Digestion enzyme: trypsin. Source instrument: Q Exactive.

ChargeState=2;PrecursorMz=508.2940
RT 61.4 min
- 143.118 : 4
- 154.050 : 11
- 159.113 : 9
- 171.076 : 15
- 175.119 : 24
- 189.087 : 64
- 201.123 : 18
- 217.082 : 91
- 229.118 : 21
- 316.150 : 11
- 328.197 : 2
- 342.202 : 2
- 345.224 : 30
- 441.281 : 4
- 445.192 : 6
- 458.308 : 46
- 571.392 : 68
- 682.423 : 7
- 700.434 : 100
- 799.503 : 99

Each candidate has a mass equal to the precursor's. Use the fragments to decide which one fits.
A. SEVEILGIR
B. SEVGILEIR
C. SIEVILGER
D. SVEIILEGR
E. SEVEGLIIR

Final answer: A, SEVEILGIR.

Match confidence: 99%
Peak labels: 175.119 = y1, 189.087 = a2, 201.123 = EV-CO internal, 217.082 = b2, 229.118 = EV internal, 316.150 = b3, 328.197 = y3-NH3, 342.202 = VEI internal, 345.224 = y3, 441.281 = y4-NH3, 445.192 = b4, 458.308 = y4, 571.392 = y5, 682.423 = y6-H2O, 700.434 = y6, 799.503 = y7